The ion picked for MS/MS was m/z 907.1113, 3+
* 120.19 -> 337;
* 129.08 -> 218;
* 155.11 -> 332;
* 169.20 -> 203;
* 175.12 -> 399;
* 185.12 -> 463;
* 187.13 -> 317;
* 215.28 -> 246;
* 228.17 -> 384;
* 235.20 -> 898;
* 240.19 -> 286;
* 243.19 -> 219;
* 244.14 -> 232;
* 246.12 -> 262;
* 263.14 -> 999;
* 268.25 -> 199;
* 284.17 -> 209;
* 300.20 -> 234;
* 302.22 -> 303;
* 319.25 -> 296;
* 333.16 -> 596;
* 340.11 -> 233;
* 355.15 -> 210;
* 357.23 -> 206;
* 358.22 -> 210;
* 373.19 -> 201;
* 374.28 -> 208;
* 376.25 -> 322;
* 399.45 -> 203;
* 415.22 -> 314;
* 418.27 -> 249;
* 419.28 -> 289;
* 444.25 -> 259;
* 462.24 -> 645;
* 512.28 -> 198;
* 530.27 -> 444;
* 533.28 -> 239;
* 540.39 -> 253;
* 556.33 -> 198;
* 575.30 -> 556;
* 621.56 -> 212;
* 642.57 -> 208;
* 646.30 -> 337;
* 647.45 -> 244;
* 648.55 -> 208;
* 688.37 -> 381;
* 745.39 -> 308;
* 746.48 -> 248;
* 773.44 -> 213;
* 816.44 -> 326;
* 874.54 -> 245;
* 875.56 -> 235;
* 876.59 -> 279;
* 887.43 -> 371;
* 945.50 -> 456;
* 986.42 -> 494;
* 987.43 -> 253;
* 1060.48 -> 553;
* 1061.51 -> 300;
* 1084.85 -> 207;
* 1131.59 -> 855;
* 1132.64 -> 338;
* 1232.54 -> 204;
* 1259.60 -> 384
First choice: DFLPGM[+15.9949]LDATAGGVVQADEQLLESAR [99%]
PTMs: oxidation on M6
Elemental formula: C116H187N31O42S
Monoisotopic mass: 2718.3171 Da
Backbone bonds with an ion: 14 of 25
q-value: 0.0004
Measured neutral mass: 2718.312 Da
Residues whose order the peaks leave open: D1-F2, P4-G5, M6-V15
What each peak is: [(175.12, "y1"), (246.12, "y2"), (333.16, "y3"), (462.24, "y4"), (575.30, "y5"), (688.37, "y6"), (816.44, "y7"), (945.50, "y8"), (1060.48, "y9"), (1131.59, "y10"), (1259.60, "y11"), (263.14, "b2"), (376.25, "b3"), (530.27, "b5"), (228.17, "y2-H2O"), (444.25, "y4-H2O"), (358.22, "b3-H2O"), (512.28, "b5-H2O"), (887.43, "b8-H2O"), (235.20, "a2"), (120.19, "Imm-F"), (1061.51, "y9+i"), (1132.64, "y10+i")]

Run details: Recorded for this sample: organism: Salmonella enterica serovar Typhimurium; material: cells; medium: M9CA medium with glucose. The enzyme used for digestion was trypsin. Source instrument: Orbitrap Fusion Lumos. Fragment m/z values are accurate only to about 0.5.